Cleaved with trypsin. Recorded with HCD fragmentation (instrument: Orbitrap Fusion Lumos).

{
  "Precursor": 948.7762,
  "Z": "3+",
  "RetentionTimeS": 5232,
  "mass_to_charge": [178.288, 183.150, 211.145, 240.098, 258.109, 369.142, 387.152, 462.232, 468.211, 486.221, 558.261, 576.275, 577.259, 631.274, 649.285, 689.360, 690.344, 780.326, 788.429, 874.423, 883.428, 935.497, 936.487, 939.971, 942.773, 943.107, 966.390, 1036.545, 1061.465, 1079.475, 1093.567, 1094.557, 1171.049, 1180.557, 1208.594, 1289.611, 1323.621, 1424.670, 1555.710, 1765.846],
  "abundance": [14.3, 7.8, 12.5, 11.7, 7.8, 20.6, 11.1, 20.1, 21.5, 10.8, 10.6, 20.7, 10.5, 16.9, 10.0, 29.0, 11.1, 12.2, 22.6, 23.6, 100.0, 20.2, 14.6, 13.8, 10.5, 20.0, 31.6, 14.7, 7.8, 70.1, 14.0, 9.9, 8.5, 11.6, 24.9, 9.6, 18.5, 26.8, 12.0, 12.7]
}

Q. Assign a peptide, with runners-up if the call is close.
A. {"EQEVYMGEIPLMTDN[Deamidated]GTFVINGTER": 0.98}

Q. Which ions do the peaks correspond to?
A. int. IP-CO 183.150; int. IP 211.145; b2-H2O 240.098; b2 258.109; b3-H2O 369.142; b3 387.152; y4 462.232; b4-H2O 468.211; b4 486.221; y5-H2O 558.261; y5 576.275; b5-H2O 631.274; b5 649.285; y6 689.360; b6 780.326; y7 788.429; y16-H2O++ 874.423; y16++ 883.428; y8 935.497; y17++ 939.971; parent-H2O+++ 942.773; parent-NH3+++ 943.107; b8 966.390; y9 1036.545; b9-H2O 1061.465; b9 1079.475; y10 1093.567; y21-H2O++ 1171.049; y11 1208.594; b11 1289.611; y12 1323.621; y13 1424.670; y14 1555.710; y16 1765.846

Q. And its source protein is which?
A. DNA-directed RNA polymerase subunit beta (rpoB, P0A8V4), residues 119 to 143.

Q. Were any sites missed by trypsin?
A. None present.